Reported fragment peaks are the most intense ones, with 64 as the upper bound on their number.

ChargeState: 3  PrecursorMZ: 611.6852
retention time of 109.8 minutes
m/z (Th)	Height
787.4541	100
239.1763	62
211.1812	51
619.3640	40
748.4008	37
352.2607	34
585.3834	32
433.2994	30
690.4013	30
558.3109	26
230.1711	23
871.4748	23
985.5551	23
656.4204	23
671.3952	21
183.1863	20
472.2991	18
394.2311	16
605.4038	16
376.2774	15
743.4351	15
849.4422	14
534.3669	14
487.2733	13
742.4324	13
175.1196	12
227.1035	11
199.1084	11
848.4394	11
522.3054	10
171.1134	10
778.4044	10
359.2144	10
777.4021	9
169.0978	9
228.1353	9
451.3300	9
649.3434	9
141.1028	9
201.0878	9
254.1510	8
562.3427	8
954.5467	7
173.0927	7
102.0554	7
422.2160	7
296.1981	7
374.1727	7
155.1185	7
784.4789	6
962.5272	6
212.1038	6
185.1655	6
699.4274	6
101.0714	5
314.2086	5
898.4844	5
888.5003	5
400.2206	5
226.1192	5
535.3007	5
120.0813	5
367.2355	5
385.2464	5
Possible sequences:
1) [TMT6plex]-ELLAQSTIPEFLSR, 0.99
Calculated monoisotopic mass: 1832.0247 Da | Intensity explained: 20% | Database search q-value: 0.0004 | Protein's organism: Desulfitobacterium hafniense | Measured neutral mass: 1832.034 Da | Order not fixed by the main ion series: T7-I8, P9-E10, F11-S13
Labelled peaks: y1 at 175.12; y4 at 522.31; y6 at 748.40; y8 at 962.53; b1 at 359.21; b2 at 472.30; b3 at 585.38; b4 at 656.42; b5 at 784.48; b7-H2O at 954.55; immonium Q at 101.07; immonium E at 102.06; immonium F at 120.08; tag ion at 230.17

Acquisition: This one is from Desulfitobacterium hafniense DCB-2. Conditions of this sample: strain: DCB-2; material: cells; extract: OFF-Gel peptide fraction; fraction: 02. Protease used: trypsin. Acquisition: HCD on Orbitrap Fusion Lumos.